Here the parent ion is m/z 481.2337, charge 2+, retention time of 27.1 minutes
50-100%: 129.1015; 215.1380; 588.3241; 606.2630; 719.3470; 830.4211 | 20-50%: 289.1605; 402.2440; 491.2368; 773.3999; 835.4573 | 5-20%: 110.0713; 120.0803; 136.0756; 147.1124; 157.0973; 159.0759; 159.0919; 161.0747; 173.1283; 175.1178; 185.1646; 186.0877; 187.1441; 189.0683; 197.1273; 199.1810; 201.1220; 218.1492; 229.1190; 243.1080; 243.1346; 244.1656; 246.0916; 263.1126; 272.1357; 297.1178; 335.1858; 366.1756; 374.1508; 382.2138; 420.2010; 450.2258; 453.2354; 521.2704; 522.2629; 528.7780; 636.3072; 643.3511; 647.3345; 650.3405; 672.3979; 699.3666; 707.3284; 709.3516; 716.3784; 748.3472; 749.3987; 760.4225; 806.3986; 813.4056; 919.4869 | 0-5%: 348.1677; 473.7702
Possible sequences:
1. MGGQWLGGR [99%]
Mods: none
Elemental formula: C41H64N14O11S
Theoretical neutral mass: 960.4600 Da
Precursor error: -7.4 ppm
Precursor neutral mass: 960.453 Da
Termini: one end was not made by the enzyme
Order not fixed by the main ion series: none
Identified fragments:
175.1178 → y_1
289.1605 → y_3
402.2440 → y_4
588.3241 → y_5
716.3784 → y_6
773.3999 → y_7
830.4211 → y_8
189.0683 → b_2
246.0916 → b_3
374.1508 → b_4
272.1357 → y_3-17
813.4056 → y_8-17
161.0747 → a_2
243.1080 → internal GGQ
159.0919 → Imm-W

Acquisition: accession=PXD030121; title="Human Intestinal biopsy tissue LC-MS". Organism: Homo sapiens. Sample conditions: material: colon biopsy tissue; clinical group: severe ulcerative colitis; treatment: none (no infliximab history). Proteins were digested with trypsin. The fragmentation method was HCD, and the measurements were made on Orbitrap Exploris 480.